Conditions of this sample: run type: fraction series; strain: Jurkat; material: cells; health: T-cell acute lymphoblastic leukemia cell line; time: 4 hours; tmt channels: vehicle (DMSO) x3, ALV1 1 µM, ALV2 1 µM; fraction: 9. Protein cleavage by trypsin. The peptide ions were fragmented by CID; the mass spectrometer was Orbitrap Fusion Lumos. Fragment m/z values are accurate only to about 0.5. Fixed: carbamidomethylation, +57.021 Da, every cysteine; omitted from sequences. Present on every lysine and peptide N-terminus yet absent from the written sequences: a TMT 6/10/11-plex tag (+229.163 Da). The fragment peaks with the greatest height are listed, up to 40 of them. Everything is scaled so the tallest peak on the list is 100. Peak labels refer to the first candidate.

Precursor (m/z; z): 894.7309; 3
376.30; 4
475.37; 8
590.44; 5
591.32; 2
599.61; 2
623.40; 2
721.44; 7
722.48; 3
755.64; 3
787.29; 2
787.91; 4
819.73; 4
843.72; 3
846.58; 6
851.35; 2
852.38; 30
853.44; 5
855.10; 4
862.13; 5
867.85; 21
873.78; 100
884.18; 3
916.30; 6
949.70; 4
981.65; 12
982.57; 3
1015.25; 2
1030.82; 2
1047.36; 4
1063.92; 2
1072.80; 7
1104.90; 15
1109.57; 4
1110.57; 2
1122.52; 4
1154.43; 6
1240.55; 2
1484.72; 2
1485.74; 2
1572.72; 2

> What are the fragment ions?
* 376.30 = y1
* 475.37 = y2
* 590.44 = y3
* 721.44 = y4
* 852.38 = y5
* 1109.57 = y7
* 1484.72 = y10
* 855.10 = y12^2
* 623.40 = b3
* 787.29 = b11^2
* 851.35 = b12^2
* 1104.90 = b16^2
* 981.65 = b14^2 or y6
* 591.32 = y3 13C
* 722.48 = y4 13C
* 853.44 = y5 13C
* 1110.57 = y7 13C

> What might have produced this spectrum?
* TYEGM[Oxidation]M[Oxidation]HSSCQQEMMDVK	firm

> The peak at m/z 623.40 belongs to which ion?
What appears at m/z 623.40 is b3, namely the first 3 residues (TYE), charge 1+.

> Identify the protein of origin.
Acyl-protein thioesterase 1 (LYPLA1, O75608), residues 202 to 219.

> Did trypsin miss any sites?
Count: 0.